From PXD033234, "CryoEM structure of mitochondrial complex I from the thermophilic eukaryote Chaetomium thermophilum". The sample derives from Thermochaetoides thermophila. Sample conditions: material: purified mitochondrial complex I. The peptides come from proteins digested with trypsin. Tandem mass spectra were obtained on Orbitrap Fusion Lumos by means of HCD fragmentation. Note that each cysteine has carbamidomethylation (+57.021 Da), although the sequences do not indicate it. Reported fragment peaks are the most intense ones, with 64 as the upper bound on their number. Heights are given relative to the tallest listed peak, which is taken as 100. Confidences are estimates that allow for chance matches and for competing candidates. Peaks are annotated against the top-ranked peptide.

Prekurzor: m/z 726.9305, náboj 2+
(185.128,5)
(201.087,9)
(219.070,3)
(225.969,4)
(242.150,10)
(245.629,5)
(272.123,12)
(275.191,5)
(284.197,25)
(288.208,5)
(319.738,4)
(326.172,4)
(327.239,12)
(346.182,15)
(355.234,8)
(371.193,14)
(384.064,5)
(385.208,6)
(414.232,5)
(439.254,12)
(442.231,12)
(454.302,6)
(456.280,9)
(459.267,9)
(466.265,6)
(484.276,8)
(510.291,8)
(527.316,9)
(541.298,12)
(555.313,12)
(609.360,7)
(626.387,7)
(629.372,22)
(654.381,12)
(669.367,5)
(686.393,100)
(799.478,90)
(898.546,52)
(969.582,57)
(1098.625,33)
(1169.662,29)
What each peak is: y7 (686.393), y8 (799.478), y10 (969.582), y9 (898.546), y11 (1098.625), y12 (1169.662), b3 (284.197), y6 (629.372), y3 (346.182), int GLAE (371.193), b7 (654.381), y11-NH3(2+) (541.298), int AEA (272.123), a4 (327.239), b6 (555.313), int GLA (242.150), a6 (527.316), y4 (459.267), a5 (456.280), int AE (201.087), b5 (484.276), b4 (355.234), a7 (626.387), int LAEA (385.208), b5-H2O (466.265), y7-NH3 (669.367), int LA (185.128)
Matches:
1) LGLAEAVLGGLLGNR (confident)
PTMs: none
Molecular formula: C64H113N19O19
Calculated mass: 1451.8460 Da
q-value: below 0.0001
Protein match: DUF3824 domain-containing protein (CTHT_0009960, G0S0G7)
Organism: Chaetomium thermophilum
Precursor neutral mass: 1451.846 Da